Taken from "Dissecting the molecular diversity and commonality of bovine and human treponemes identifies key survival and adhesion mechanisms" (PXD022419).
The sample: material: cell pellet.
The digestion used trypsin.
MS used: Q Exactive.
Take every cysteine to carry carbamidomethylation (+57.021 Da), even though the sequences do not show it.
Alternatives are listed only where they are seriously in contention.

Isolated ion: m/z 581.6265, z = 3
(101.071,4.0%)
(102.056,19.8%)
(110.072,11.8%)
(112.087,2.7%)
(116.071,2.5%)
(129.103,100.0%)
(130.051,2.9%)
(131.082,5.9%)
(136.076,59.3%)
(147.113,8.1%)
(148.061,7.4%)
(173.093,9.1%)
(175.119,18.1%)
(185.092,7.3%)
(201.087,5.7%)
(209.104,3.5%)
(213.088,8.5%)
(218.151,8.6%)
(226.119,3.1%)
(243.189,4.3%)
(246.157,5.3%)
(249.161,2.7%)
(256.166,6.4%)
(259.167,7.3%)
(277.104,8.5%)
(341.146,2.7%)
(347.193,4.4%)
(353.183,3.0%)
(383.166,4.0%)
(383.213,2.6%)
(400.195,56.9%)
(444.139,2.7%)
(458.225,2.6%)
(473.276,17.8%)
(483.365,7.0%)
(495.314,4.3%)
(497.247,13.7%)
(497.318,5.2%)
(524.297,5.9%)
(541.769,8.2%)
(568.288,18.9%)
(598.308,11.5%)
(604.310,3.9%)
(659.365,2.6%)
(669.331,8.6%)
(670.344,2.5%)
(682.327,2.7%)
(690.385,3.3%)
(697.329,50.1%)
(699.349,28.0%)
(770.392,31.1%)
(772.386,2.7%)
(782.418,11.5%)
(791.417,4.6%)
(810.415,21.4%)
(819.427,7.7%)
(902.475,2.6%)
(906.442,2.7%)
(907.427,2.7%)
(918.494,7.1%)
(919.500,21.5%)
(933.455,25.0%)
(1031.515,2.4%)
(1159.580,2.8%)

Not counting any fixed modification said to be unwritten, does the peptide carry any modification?
Negative.

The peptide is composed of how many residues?
It contains 16 residues.

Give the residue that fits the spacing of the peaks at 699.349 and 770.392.
Gap of 71.043 observed, consistent with residue mass 71.037 for alanine (A).

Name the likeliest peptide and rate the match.
RAGDPAELYATSQHAR [0.99]

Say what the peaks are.
y1 175.119, y2 246.157, y3 383.213, y5 598.308, y6 699.349, y7 770.392, y8 933.455, b4 400.195, b5 497.247, b6 568.288, b7 697.329, b8 810.415, y6-17 682.327, y8-18^2 458.225, b4-17 383.166, a7 669.331, a8 782.418, AT internal 173.093, DP-28 internal 185.092, AE internal 201.087, HA internal 209.104, DP internal 213.088, AGDP internal 341.146, Imm-Q 101.071, Imm-E 102.056, Imm-H 110.072, Imm-R-17 112.087, Imm-Y 136.076

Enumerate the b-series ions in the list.
b4, b5, b6, b7 and b8.

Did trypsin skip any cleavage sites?
1, namely after R1.

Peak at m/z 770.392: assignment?
That peak, m/z 770.392, is y7: the last 7 residues (ATSQHAR), charge 1+.